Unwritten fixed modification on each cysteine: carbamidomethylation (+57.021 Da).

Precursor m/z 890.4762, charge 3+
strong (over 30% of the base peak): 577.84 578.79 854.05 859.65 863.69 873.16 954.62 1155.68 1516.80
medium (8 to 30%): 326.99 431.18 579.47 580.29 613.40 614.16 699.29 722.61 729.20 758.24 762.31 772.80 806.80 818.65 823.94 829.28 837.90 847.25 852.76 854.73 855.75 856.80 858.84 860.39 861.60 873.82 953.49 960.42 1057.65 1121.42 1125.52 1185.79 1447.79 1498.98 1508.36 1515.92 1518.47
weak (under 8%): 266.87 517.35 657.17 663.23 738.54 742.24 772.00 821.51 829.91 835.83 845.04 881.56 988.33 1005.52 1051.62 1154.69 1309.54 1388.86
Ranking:
* VEVKEPVATPPPAEAPPPPQPEPAPK 90%
Modifications: none
Precursor error: -1.7 ppm
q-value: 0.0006
Protein match: Uncharacterized protein (KP509_09G022000, A0A8T2TYN5)
Precursor neutral mass: 2668.407 Da
Labelled peaks: y11++ at 577.84 | y12++ at 613.40 | y15++ at 762.31 | b8 at 852.76 | y17++ at 858.84 | y8 at 863.69 | b9 at 953.49 | y9 at 960.42 | y10 at 1057.65 | y11 at 1154.69 | b15 at 1515.92

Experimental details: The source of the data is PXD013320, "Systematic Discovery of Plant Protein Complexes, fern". Material from Ceratopteris richardii was analysed. Recorded for this sample: run type: fraction series; material: frond extract; extract: native extract, size exclusion chromatography. Proteins were digested with trypsin. The data come from Orbitrap Fusion. Expect fragment mass errors of up to 0.5 m/z.